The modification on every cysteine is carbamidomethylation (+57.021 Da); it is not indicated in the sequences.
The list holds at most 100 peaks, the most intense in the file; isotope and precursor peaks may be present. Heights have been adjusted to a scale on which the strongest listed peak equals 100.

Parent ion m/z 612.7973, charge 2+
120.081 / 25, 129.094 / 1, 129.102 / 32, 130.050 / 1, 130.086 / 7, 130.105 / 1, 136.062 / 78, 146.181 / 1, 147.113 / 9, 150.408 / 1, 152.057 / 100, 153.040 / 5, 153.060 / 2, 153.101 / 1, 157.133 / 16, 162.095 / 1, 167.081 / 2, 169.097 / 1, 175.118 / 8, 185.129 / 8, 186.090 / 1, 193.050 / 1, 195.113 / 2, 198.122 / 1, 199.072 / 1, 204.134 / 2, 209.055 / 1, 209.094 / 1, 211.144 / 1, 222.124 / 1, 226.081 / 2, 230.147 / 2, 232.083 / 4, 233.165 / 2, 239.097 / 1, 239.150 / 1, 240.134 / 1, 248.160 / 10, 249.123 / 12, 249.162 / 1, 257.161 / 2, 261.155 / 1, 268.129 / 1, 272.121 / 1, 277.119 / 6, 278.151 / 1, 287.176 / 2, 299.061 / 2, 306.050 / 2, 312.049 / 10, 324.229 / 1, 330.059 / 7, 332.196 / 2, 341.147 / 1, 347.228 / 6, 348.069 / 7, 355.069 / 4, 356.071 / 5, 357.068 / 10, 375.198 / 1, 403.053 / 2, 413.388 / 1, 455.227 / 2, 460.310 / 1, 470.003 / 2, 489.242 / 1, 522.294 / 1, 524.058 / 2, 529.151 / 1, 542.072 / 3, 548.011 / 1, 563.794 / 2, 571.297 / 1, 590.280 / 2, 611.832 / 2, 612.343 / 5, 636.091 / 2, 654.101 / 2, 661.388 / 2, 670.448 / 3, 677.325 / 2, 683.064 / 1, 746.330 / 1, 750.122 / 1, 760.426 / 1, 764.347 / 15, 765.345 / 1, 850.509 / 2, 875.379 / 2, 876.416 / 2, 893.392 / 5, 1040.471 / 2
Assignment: ALFESSTNNNK
Estimated probability: 99%
Lower-ranked matches: none found
Formula: C51H81N15O20
Precursor mass error: +1.5 ppm
Share of listed intensity explained: 27%
Cleavages seen: 9 of 10
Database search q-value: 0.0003
From protein: Unconventional myosin-VI (Myo6, Q64331)
Residues: 619-629
Species: Mus musculus
Stretches of unproven order: A1-L2
Annotated peaks: 129.10 y1-H2O+; 120.08 imm. F; 157.13 a2+; 764.35 y7+; 147.11 y1+; 185.13 b2+; 130.09 y1-NH3+; 893.39 y8+; 677.33 y6+; 1040.47 y9+; 332.20 b3+; 875.38 y8-H2O+; 590.28 y5+; 375.20 y3+; 746.33 y7-H2O+; 130.11 y1-H2O+ M+1; 765.35 y7+ M+1; 261.16 y2+; 489.24 y4+

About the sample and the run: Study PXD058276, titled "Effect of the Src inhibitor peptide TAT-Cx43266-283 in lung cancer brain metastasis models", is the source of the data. Sample source (organism): Mus musculus. Experimental condition: extract: phosphopeptides (titanium dioxide enrichment). For digestion, trypsin was used. The peptides were measured on Q Exactive.